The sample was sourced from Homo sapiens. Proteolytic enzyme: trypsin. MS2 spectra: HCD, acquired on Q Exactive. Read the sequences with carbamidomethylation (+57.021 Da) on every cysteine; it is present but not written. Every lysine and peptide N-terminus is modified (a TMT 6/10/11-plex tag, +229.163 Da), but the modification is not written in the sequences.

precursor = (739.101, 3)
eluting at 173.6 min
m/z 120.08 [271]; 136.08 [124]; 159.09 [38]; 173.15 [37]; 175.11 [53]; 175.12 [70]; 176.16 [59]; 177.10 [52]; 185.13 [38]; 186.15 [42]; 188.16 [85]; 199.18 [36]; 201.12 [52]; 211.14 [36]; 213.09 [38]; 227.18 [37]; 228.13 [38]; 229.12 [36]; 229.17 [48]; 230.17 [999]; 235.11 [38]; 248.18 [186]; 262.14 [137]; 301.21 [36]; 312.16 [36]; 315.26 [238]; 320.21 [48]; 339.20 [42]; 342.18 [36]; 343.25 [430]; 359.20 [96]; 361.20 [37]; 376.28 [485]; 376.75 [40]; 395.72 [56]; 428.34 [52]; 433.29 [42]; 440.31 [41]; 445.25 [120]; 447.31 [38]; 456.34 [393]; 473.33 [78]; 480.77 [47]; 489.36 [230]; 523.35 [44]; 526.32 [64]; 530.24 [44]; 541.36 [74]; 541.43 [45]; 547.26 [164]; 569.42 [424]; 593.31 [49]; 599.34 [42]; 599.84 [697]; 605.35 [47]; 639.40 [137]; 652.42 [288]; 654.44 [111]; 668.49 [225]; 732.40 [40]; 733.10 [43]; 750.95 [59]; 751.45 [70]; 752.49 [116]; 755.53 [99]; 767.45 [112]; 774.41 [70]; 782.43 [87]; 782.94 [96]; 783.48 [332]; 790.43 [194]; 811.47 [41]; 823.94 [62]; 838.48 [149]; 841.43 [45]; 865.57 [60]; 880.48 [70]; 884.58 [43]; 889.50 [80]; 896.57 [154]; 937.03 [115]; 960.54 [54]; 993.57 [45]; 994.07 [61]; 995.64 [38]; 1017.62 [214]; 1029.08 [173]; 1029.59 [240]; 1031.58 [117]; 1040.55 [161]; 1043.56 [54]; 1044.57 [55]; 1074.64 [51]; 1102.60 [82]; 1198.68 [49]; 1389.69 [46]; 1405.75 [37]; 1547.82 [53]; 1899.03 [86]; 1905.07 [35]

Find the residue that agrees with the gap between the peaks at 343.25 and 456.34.
gap=113.09; residue=leucine or isoleucine (L/I); residue mass=113.08

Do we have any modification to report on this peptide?
Modifications to report: none.

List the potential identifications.
LLLVSFDGFRADYLK
ID confidence: high

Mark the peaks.
120.08 imm(F) | 136.08 imm(Y) | 199.18 internal LL-28 | 227.18 internal LL | 230.17 tag ion | 235.11 internal SF | 315.26 a1 | 343.25 b1 | 361.20 internal GFR | 376.28 y1 | 428.34 a2 | 456.34 b2 | 489.36 y2 | 541.43 a3 | 569.42 b3 | 599.84 y8^2 | 652.42 y3 | 668.49 b4 | 733.10 precursor-18^3 | 767.45 y4 | 774.41 y11^2 | 782.43 b12^2 | 782.94 b12^2 13C | 823.94 y12^2 | 838.48 y5 | 880.48 y13^2 | 884.58 b6-18 | 937.03 y14^2 | 1017.62 b7 | 1074.64 b8 | 1198.68 y8 | 1547.82 y11

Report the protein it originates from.
Bis(5'-adenosyl)-triphosphatase ENPP4 (ENPP4, Q9Y6X5), residues 28 to 42.

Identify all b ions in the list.
b1, b2, b3, b4, b7, b8 and b12.